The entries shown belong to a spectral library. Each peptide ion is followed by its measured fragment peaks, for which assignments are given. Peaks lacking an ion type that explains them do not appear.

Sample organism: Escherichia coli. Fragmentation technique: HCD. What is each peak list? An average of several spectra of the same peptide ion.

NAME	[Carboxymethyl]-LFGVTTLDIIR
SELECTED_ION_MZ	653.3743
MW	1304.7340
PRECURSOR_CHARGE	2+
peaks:
120.0812:183 (immonium F)
144.1021:999 (a1)
175.1208:89 (y1)
203.1030:49 (internal TT)
288.2030:26 (y2)
291.1705:457 (a2)
319.1661:202 (b2)
376.1867:541 (b3)
401.2896:89 (y3)
516.3160:52 (y4)
629.3962:81 (y5)
730.4472:138 (y6)
831.4945:601 (y7)
930.5650:81 (y8)
931.5571:54 (y8 M+1)
987.5850:650 (y9)
1134.6545:157 (y10)
$$$$
Estimated confidence: 0.99